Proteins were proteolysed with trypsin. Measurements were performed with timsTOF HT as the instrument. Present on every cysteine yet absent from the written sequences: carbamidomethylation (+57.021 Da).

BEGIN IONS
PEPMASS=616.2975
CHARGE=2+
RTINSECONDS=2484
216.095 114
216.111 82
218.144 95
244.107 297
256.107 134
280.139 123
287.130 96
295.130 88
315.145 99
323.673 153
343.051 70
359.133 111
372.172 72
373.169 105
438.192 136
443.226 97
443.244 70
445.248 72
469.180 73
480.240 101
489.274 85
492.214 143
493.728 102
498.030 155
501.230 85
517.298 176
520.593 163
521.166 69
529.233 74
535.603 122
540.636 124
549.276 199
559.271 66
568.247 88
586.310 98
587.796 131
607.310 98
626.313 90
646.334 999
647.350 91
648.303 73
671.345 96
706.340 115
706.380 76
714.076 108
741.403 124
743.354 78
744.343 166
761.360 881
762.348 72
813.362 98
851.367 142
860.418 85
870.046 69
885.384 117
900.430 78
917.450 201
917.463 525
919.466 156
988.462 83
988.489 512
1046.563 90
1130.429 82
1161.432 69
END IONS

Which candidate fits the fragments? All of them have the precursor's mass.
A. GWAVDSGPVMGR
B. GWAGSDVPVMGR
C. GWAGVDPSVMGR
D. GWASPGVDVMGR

Answer: C
b and y ions matched to peaks: 6 for A, 7 for B, 11 for C and 5 for D.

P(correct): 0.99
Peak annotations: {"549.276": "y_5", "646.334": "y_6", "323.673": "y_6 2+", "761.360": "y_7", "860.418": "y_8", "917.450": "y_9", "988.489": "y_10", "587.796": "y_11 2+", "244.107": "b_2", "315.145": "b_3", "372.172": "b_4", "743.354": "y_7-H2O", "744.343": "y_7-NH3", "900.430": "y_9-NH3", "568.247": "b_6-H2O", "216.111": "a_2"}